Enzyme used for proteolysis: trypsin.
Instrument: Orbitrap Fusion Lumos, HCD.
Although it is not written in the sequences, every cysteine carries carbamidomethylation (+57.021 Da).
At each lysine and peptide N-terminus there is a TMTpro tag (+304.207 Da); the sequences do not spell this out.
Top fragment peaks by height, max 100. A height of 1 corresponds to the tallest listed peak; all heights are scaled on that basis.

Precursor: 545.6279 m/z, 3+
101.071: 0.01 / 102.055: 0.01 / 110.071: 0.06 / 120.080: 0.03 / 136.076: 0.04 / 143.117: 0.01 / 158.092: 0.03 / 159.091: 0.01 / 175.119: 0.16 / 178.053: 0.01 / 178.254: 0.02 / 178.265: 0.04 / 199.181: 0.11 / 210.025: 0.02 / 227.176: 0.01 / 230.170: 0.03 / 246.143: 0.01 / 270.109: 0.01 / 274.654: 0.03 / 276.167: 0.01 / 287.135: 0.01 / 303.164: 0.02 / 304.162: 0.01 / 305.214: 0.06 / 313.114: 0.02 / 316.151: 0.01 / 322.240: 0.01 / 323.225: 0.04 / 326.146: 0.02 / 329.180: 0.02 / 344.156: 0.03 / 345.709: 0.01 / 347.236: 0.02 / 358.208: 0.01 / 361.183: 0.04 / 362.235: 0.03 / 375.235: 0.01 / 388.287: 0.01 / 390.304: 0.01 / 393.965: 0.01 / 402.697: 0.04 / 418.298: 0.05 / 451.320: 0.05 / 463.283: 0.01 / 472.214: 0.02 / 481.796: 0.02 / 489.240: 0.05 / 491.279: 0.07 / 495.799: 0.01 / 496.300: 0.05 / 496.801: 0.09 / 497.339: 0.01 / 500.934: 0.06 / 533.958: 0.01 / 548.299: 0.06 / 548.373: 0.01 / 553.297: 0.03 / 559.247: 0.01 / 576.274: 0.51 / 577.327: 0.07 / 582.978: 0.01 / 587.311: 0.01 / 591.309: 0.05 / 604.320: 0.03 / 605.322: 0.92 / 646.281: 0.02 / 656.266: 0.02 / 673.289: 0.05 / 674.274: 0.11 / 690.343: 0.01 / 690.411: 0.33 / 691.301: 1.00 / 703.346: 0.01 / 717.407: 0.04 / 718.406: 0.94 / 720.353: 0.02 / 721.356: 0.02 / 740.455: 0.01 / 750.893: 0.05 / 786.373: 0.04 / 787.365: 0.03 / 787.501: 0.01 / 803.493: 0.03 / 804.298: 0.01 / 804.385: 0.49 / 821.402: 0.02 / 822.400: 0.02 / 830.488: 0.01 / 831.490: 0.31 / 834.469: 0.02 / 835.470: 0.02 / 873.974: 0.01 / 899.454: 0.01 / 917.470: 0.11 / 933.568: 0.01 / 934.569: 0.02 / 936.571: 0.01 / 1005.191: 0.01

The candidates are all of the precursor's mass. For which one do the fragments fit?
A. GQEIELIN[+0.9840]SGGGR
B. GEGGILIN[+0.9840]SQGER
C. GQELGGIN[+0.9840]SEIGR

Answer: B
Matching b and y ions: 2 for A, 15 for B and 2 for C.

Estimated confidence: firm, 99%
Assignments: 691.301 y6, 718.406 b5, 605.322 b4, 576.274 y5, 804.385 y7, 690.411 a5, 831.490 b6, 175.119 y1, 917.470 y8, 674.274 y6-NH3, 199.181 int(IL-CO), 491.279 b2, 577.327 a4, 548.299 b3, 305.214 cleaved tag, 673.289 y6-H2O, 489.240 y4, 361.183 y3, 402.697 y7^2, 786.373 y7-H2O, 803.493 a6, 787.365 y7-NH3, 362.235 b1, 158.092 y1-NH3, 344.156 y3-NH3, 472.214 y4-NH3, 587.311 b4-H2O, 304.162 y2, 227.176 int(IL), 102.055 imm(E), 316.151 int(IN[+0.9840]S), 463.283 a2, 559.247 y5-NH3, 101.071 imm(Q), 899.454 y8-H2O, 287.135 y2-NH3